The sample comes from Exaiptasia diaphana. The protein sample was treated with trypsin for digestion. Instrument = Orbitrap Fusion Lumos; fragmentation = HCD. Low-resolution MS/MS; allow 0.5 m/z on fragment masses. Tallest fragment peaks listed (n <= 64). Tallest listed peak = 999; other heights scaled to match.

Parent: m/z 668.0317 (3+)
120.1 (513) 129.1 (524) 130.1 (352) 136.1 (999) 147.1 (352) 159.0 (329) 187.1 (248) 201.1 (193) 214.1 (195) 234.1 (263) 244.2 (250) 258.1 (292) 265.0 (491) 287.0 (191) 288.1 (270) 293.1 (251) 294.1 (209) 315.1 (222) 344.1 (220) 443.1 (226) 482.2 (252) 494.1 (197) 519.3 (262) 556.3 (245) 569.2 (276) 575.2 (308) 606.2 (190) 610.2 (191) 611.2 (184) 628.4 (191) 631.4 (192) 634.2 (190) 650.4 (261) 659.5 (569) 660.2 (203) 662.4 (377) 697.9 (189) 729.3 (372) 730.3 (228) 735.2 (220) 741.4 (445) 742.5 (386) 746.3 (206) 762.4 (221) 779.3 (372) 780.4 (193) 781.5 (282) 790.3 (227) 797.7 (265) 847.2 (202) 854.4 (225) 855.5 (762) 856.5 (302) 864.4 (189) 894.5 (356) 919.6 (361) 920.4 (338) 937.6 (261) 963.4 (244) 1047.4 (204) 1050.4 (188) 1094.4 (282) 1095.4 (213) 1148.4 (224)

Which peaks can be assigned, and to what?
147.1 (y1 +K), 519.3 (y3 +WW), 634.2 (y4 +D), 762.4 (y5 +K), 963.4 (y7 +SN), 482.2 (y7^2), 1148.4 (y9 +NA), 575.2 (y9^2), 631.4 (y10^2 +L), 937.6 (y16^2), 628.4 (b6), 741.4 (b7 +L), 854.4 (b8 +L), 129.1 (y1-18), 919.6 (b16-18^2), 315.1 (y2-18 or b6^2), 662.4 (p-18^3), 159.0 (immonium W)

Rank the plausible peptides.
1) KGDILTLLNASNKDWWK | 0.99

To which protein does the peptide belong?
Spectrin alpha chain (A0A913XIN2), residues 992 to 1008.

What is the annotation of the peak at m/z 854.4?
The m/z 854.4 peak is b8, meaning the first 8 residues (KGDILTLL), charge 1+.

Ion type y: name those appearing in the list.
y1, y3, y4, y5, y7, y9, y10 and y16.